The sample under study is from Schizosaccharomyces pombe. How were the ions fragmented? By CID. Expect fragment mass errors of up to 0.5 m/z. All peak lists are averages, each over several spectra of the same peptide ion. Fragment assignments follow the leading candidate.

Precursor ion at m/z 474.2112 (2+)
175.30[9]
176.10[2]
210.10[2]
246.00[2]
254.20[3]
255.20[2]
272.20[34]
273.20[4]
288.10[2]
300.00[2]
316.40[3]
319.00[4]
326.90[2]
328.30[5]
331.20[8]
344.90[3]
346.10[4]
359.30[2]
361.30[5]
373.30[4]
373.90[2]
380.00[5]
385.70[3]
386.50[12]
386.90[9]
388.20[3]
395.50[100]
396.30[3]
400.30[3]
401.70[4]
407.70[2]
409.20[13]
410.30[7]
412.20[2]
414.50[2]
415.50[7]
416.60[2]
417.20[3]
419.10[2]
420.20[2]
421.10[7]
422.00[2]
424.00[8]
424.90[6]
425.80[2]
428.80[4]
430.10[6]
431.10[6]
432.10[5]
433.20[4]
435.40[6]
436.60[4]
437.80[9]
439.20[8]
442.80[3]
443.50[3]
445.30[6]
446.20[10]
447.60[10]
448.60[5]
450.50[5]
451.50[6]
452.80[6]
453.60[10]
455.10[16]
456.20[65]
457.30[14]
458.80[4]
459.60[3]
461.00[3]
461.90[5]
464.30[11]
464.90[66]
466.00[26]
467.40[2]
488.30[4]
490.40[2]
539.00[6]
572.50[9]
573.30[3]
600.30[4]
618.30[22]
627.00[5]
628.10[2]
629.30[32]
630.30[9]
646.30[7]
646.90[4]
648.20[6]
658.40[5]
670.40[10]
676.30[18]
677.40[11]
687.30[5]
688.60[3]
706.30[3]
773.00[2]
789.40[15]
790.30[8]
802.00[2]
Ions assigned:
m/z 175.30: y1
m/z 272.20: y2
m/z 409.20: y3
m/z 572.50: y4
m/z 629.30: y5
m/z 789.40: y6
m/z 395.50: y6++
m/z 676.30: b6
m/z 464.90: precursor-H2O++
m/z 630.30: y5 M+1
m/z 790.30: y6 M+1
Match: SAC[Carbamidomethyl]GYHPR (99%)
Calculated mass: 946.4079 Da
Matched intensity: 37%
Bonds covered: 6 of 7
Taxon: Schizosaccharomyces pombe